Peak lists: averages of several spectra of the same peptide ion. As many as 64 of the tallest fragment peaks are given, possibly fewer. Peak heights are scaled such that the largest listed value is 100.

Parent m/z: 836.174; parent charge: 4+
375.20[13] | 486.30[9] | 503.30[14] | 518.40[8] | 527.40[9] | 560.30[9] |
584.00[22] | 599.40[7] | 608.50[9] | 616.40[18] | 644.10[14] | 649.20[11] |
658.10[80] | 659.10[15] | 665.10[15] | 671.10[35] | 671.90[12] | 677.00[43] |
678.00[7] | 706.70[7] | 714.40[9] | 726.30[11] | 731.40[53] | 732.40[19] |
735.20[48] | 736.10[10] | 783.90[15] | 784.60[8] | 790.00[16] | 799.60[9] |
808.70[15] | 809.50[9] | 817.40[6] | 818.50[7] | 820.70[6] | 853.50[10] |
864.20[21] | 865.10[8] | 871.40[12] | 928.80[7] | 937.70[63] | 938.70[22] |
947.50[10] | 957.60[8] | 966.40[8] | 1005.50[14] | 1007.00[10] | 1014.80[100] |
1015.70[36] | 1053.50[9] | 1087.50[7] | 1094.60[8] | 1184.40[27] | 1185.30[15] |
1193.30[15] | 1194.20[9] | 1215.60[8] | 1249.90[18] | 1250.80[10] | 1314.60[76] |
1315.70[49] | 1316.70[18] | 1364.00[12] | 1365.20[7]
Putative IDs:
* VVQC[+57.0215]SDLGLDKVPWEFPPDTTLLDLQNNK	confident, 99%
PTMs: carbamidomethylation on C4
Molecular formula: C149H233N37O48S
Intensity explained: 57%
Bonds covered: 12 of 28
Protein: Decorin (Dcn, Q01129)
Stretches of unproven order: V1-D10, W14-E15, P17-T21, N27-K29
Identified fragments:
375.20[13] [y3] | 486.30[9] [y4-17] | 503.30[14] [y4] | 518.40[8] [n/a] | 527.40[9] [n/a] | 560.30[9] [n/a] |
584.00[22] [n/a] | 599.40[7] [n/a] | 608.50[9] [b11^2+] | 616.40[18] [y5] | 644.10[14] [n/a] | 649.20[11] [n/a] |
658.10[80] [b12^2+] | 659.10[15] [n/a] | 665.10[15] [n/a] | 671.10[35] [n/a] | 671.90[12] [n/a] | 677.00[43] [n/a] |
678.00[7] [n/a] | 706.70[7] [b13^2+] | 714.40[9] [y6-17] | 726.30[11] [n/a] | 731.40[53] [y6] | 732.40[19] [y6 M+1] |
735.20[48] [y13^2+] | 736.10[10] [n/a] | 783.90[15] [n/a] | 784.60[8] [n/a] | 790.00[16] [n/a] | 799.60[9] [b14^2+ or y14-18^2+] |
808.70[15] [y14^2+] | 809.50[9] [n/a] | 817.40[6] [n/a] | 818.50[7] [n/a] | 820.70[6] [n/a] | 853.50[10] [n/a] |
864.20[21] [b15^2+ or y15-18^2+] | 865.10[8] [n/a] | 871.40[12] [n/a] | 928.80[7] [n/a] | 937.70[63] [b16^2+] | 938.70[22] [n/a] |
947.50[10] [n/a] | 957.60[8] [y8] | 966.40[8] [y16^2+] | 1005.50[14] [n/a] | 1007.00[10] [n/a] | 1014.80[100] [y17^2+] |
1015.70[36] [n/a] | 1053.50[9] [n/a] | 1087.50[7] [b10] | 1094.60[8] [n/a] | 1184.40[27] [n/a] | 1185.30[15] [n/a] |
1193.30[15] [b21^2+] | 1194.20[9] [n/a] | 1215.60[8] [b11] | 1249.90[18] [b22^2+] | 1250.80[10] [n/a] | 1314.60[76] [b12] |
1315.70[49] [b12 M+1] | 1316.70[18] [n/a] | 1364.00[12] [b24^2+] | 1365.20[7] [n/a]

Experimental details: Source organism: Rattus norvegicus. Spectra were acquired by CID fragmentation. Low-resolution MS/MS; allow 0.5 m/z on fragment masses.